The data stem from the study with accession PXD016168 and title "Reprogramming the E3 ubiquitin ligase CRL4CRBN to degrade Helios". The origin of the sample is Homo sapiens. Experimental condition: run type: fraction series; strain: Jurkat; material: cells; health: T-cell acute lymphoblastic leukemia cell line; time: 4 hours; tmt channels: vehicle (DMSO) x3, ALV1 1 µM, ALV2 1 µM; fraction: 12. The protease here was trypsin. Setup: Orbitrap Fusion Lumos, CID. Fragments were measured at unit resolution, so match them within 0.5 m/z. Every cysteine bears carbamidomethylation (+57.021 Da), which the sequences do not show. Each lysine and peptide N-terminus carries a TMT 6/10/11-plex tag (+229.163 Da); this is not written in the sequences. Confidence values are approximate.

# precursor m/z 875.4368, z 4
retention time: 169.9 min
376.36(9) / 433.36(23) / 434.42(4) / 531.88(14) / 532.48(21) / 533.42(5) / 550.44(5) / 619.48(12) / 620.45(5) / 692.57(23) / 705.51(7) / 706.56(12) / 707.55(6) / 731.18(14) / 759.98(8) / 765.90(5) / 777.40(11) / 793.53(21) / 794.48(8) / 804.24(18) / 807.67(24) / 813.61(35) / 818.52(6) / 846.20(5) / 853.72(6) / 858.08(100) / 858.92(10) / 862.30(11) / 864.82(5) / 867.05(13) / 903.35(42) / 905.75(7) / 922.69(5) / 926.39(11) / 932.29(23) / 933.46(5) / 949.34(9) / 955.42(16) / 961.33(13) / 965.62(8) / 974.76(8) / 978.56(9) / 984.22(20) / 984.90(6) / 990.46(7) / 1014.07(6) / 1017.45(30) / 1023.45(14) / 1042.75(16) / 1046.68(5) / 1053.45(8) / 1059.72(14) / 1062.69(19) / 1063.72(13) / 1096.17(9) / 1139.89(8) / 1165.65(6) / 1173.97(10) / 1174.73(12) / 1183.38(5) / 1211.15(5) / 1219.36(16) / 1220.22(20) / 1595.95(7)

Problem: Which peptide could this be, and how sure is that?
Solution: LPCTTLCQVLHAVSHQDSCPGDSSSVGK (99%)

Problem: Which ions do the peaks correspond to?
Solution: 376.36 y1, 433.36 y2, 532.48 y3, 619.48 y4, 706.56 y5, 793.53 y6, 965.62 y8, 1062.69 y9, 531.88 y9^2, 1042.75 y18^2, 905.75 b14^2, 692.57 b16^3, 1219.36 b19^2, 1595.95 a12, 862.30 b13^2 or y22^3, 434.42 y2 M+1, 533.42 y3 M+1, 620.45 y4 M+1, 707.55 y5 M+1, 794.48 y6 M+1, 1063.72 y9 M+1